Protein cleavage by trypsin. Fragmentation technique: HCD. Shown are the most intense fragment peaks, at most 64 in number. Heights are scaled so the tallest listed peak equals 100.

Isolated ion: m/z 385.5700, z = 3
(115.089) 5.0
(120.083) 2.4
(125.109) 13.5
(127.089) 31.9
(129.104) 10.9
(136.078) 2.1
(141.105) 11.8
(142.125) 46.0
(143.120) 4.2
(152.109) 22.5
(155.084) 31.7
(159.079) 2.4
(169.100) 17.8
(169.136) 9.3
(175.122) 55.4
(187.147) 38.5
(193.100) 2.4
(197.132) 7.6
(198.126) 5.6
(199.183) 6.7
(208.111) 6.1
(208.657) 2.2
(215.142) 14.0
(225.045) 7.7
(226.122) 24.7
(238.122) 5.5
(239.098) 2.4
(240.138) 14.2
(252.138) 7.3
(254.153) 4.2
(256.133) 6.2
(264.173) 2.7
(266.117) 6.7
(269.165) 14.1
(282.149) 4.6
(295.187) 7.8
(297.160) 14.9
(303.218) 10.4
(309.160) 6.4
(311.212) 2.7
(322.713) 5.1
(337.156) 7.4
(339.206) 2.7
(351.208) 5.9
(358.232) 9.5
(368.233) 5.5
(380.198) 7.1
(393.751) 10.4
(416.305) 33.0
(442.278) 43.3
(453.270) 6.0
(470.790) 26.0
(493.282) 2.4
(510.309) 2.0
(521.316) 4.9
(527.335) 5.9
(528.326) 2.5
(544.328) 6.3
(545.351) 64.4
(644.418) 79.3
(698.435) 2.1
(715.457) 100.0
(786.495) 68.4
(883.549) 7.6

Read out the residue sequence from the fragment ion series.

With a charge of 3+, the precursor at m/z 385.5700 amounts to 1153.688 Da as a neutral molecule.

y ions: C-terminus first, starting mass water plus a proton (19.018):
y1 175.122: +156.104 = R
y2 303.218: +128.096 = K
y3 416.305: +113.087 = L/I
y4 545.351: +129.046 = E
y5 644.418: +99.067 = V
y6 715.457: +71.039 = A
y7 786.495: +71.038 = A
y8 883.549: +97.054 = P
Step from the last y ion to MH+: 271.15 = a gap that fits D + R (order open)

Result: [271.15 Da]PAAVELKR, incomplete where a mass is shown. L is written for L/I.

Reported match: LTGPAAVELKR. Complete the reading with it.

Gap 271.15 -> LTG (271.153)
Calculated mass 1153.682 Da; observed 1153.688 Da.

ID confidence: very strong, 99%
Peak annotations: [(715.457, "y6"), (644.418, "y5"), (786.495, "y7"), (545.351, "y4"), (175.122, "y1"), (442.278, "y8^2"), (187.147, "a2"), (416.305, "y3"), (127.089, "internal GP-28"), (155.084, "internal GP"), (470.790, "y9^2"), (226.122, "internal GPA"), (169.100, "internal PA"), (297.160, "internal GPAA"), (240.138, "internal PAA"), (215.142, "b2"), (141.105, "internal PA-28"), (303.218, "y2"), (393.751, "y7^2"), (358.232, "y6^2"), (295.187, "y8^3"), (197.132, "b2-18"), (883.549, "y8"), (256.133, "internal TGP"), (527.335, "y4-18"), (351.208, "b4-18"), (238.122, "internal TGP-18"), (322.713, "y5^2"), (521.316, "y10^2"), (254.153, "b3-18"), (264.173, "y4-18^2"), (339.206, "internal PAAV"), (528.326, "y4-17"), (159.079, "internal TG"), (493.282, "b6-18"), (208.657, "y3^2"), (698.435, "y6-17")]